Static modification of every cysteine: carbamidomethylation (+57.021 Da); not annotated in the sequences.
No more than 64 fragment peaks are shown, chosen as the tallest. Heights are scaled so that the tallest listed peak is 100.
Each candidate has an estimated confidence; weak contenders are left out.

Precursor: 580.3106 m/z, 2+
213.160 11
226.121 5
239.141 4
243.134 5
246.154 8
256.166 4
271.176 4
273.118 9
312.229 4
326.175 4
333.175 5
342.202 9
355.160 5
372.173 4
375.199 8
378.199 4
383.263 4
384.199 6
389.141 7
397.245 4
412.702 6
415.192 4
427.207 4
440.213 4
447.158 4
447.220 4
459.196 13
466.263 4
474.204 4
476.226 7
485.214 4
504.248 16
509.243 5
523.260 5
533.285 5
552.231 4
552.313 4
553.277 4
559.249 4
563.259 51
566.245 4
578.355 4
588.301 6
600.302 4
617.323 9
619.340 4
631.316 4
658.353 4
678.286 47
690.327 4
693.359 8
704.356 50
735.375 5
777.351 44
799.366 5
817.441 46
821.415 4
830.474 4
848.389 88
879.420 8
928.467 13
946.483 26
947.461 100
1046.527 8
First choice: IVVAVDSWDR [confident, 99%]
Elemental formula: C52H82N14O16 | Monoisotopic mass: 1158.6033 Da | Share of listed intensity explained: 51% | Bond coverage: 7 of 9 | Neutral mass: 1158.607 Da | Residues whose order the peaks leave open: W8-R10
Fragment assignments:
| m/z | ion |
|---|---|
| 476.226 | y3 |
| 563.259 | y4 |
| 678.286 | y5 |
| 777.351 | y6 |
| 848.389 | y7 |
| 947.461 | y8 |
| 1046.527 | y9 |
| 213.160 | b2 |
| 312.229 | b3 |
| 383.263 | b4 |
| 273.118 | y2-NH3 |
| 459.196 | y3-NH3 |

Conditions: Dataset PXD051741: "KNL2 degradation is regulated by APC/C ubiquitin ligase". Organism(s): Arabidopsis thaliana. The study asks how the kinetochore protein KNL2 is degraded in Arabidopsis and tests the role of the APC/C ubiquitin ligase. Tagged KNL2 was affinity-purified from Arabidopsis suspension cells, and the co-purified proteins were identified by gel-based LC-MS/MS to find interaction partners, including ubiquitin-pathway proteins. The sample: extract: IgG bead affinity purification, in-gel tryptic digest. enzyme=trypsin. The mass spectrometer was maXis.